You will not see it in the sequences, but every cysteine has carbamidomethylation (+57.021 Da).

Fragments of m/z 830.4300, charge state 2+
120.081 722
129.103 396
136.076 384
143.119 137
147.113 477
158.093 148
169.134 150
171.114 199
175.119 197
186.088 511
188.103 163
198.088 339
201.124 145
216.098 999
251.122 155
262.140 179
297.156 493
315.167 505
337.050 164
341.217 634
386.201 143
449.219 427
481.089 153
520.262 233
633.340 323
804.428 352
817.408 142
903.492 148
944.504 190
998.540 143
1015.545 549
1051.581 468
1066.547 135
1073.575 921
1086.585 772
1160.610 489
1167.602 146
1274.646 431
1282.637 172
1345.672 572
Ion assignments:
  147.11 y1
  449.22 y4
  520.26 y5
  633.34 y6
  1073.58 y10
  1160.61 y11
  1274.65 y12
  1345.67 y13
  216.10 b2
  315.17 b3
  386.20 b4
  129.10 y1-H2O
  198.09 b2-H2O
  297.16 b3-H2O
  188.10 a2
  143.12 int VA-CO
  158.09 int AN-CO
  171.11 int VA
  186.09 int AN
  201.12 int TV
Rank 1: NTVANSPQ(+0.98)TLLAGMNK - 0.90
PTMs: deamidation on Q8
Elemental formula: C69H118N20O25S
Calculated monoisotopic mass: 1658.8298 Da
Precursor error: +9.4 ppm
Intensity explained: 57%
Protein: ATP-binding cassette sub-family E member 1 (ABCE1, P61221)
Order taken from the database: N1-T2, P7-L10, G13-N15

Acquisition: The material is from Homo sapiens. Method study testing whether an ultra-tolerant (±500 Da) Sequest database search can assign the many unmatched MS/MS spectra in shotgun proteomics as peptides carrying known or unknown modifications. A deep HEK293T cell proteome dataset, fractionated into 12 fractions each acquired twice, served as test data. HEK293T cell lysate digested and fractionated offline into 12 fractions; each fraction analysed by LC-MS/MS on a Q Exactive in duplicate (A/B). Sample details: strain: HEK293T; material: cells; method: Q Exactive, data-dependent MS/MS. The sample was digested using trypsin. Dissociation method: HCD.